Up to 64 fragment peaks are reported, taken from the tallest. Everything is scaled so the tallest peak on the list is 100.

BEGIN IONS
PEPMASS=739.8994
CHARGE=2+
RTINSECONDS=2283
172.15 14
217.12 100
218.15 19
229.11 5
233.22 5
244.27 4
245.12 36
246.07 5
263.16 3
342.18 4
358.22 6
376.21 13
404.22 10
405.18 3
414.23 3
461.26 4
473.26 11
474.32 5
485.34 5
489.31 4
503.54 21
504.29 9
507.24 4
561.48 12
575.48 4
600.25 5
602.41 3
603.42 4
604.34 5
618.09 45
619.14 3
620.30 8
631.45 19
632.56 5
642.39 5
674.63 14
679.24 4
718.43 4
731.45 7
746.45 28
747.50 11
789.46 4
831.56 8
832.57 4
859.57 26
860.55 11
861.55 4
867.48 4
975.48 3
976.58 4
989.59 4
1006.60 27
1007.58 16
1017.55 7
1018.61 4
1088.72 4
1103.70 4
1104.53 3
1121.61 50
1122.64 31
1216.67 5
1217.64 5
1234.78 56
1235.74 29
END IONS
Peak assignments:
218.15: y2
404.22: y4
631.45: y6
746.45: y7
859.57: y8
1006.60: y9
1121.61: y10
561.48: y10²⁺
1234.78: y11
618.09: y11²⁺
674.63: y12²⁺
245.12: b2
358.22: b3
473.26: b4
620.30: b5
976.58: b8
485.34: y5-H2O
989.59: y9-NH3
1216.67: y11-H2O
602.41: b5-H2O
217.12: a2
405.18: y4 iso1
474.32: b4 iso1
632.56: y6 iso1
747.50: y7 iso1
860.55: y8 iso1
1007.58: y9 iso1
1122.64: y10 iso1
1235.74: y11 iso1
Suggested sequence: MILDFIDKVGEAK
Chance of being right: 99%
Could also be: none
PTMs: none; Theoretical neutral mass: 1477.7851 Da; Precursor mass error: -0.5 ppm; Share of listed intensity explained: 76%; Precursor neutral mass: 1477.784 Da

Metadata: The sample: organism: enrichment culture (Acetobacterium wieringae and Comamonas sp.); material: cells; medium: H2/bicarbonate minimal medium; treatment: no isoprene; time: 10 days. The protein sample was treated with trypsin for digestion. Spectra were recorded on Orbitrap Fusion Lumos using HCD fragmentation. The fragment scans are low resolution (about ±0.5 m/z).